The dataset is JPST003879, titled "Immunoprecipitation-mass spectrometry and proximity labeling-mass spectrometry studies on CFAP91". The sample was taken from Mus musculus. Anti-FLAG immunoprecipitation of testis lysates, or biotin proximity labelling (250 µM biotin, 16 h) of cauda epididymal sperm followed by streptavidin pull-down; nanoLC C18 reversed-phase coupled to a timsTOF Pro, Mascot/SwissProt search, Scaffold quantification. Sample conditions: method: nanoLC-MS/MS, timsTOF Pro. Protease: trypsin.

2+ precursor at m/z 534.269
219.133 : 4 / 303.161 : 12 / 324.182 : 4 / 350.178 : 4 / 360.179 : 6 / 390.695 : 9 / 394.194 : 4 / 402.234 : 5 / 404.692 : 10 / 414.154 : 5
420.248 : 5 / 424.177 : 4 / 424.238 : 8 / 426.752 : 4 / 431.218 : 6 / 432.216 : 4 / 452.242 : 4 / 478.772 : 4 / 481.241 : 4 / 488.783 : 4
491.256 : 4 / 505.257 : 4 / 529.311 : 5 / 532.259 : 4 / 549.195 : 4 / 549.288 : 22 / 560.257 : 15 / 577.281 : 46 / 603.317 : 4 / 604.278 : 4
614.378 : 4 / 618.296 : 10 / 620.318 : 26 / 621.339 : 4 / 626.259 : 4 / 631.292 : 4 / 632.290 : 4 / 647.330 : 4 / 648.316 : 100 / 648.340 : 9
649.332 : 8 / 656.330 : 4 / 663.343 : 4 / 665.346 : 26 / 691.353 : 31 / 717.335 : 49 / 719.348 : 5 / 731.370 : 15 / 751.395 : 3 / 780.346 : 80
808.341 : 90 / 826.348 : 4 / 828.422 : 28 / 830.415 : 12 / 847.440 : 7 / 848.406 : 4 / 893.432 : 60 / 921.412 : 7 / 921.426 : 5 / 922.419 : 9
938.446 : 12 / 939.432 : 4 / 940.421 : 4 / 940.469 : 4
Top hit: (+57.02)-YRAEAC(+57.02)IK
Probability: 85%
Alternatives: -
PTMs: carbamidomethylation on the N-terminus and carbamidomethylation on C6
Share of listed intensity explained: 56%
From protein: Unconventional myosin-VI (Myo6, Q64331)
Neutral mass: 1066.523 Da
Annotation: y4 (491.256), y5 (620.318), y6 (691.353), y7 (847.440), b4 (577.281), b5 (648.316), b6 (808.341), b7 (921.426), y7-17 (830.415), b4-17 (560.257), b5-17 (631.292), a6 (780.346), a7 (893.432)